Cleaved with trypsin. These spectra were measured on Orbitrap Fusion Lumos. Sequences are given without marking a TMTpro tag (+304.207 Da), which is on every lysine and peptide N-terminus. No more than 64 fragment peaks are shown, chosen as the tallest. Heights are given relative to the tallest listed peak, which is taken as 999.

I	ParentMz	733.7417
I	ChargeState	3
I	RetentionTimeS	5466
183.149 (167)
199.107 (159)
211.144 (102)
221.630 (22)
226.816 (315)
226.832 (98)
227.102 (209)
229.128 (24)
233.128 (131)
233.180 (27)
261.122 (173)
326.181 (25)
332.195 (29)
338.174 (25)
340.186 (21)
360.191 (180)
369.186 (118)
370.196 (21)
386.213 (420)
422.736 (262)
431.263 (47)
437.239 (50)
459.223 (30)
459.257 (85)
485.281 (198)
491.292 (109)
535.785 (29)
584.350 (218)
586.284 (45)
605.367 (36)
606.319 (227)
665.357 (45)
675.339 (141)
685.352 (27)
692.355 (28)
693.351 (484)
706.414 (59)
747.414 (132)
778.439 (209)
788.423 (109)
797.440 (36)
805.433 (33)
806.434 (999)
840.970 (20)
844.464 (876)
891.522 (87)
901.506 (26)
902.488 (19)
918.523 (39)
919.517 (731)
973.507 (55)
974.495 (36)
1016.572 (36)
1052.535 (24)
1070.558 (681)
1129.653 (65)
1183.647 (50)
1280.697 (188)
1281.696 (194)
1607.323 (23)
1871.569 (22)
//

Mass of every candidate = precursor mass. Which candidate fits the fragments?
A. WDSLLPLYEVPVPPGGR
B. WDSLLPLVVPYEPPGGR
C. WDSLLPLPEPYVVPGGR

Answer: C

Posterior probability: 99%
Matched peaks:
806.434,b4
844.464,y8
919.517,b5
1070.558,y10
693.351,b3
386.213,y4
422.736,y8++
606.319,b2
584.350,y6
227.102,int PE
778.439,a4
485.281,y5
1281.696,y12 isotope
1280.697,y12
360.191,int PYV
261.122,int PY
183.149,int LP-CO
199.107,int PE-CO
675.339,b3-H2O
747.414,y7
233.128,int PY-CO
369.186,y4-NH3
788.423,b4-H2O
491.292,b1
211.144,int LP
891.522,a5
459.257,int PYVV
1129.653,b7
973.507,y9
1183.647,y11
437.239,int PLPE
586.284,int PEPYV
665.357,a3
1016.572,b6
535.785,y10++
685.352,int PEPYVV
901.506,b5-H2O
340.186,int LPE